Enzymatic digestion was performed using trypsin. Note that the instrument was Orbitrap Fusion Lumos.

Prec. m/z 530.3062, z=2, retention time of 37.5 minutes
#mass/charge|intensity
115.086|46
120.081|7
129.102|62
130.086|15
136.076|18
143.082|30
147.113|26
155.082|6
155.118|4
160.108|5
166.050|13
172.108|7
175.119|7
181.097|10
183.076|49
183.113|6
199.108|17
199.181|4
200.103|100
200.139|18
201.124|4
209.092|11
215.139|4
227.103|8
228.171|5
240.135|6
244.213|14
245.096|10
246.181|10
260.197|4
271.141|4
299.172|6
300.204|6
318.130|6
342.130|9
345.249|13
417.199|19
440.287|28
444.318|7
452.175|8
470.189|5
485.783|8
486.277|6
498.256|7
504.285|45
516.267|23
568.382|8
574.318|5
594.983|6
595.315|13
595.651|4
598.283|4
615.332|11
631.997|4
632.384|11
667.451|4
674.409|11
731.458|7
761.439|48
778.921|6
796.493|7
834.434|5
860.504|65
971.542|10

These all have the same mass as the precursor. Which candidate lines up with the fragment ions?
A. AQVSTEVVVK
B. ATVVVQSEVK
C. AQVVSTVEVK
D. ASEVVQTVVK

(A)

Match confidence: 99%
Interpreted peaks: [(147.11, "y1+"), (246.18, "y2+"), (345.25, "y3+"), (444.32, "y4+"), (674.41, "y6+"), (761.44, "y7+"), (860.50, "y8+"), (200.10, "b2+"), (299.17, "b3+"), (129.10, "y1-H2O+"), (130.09, "y1-NH3+"), (228.17, "y2-H2O+"), (971.54, "y9-NH3+"), (485.78, "y9-H2O++"), (486.28, "y9-NH3++"), (183.08, "b2-NH3+"), (598.28, "b6-H2O+"), (172.11, "a2+"), (318.13, "int(STE)"), (417.20, "int(VSTE)")]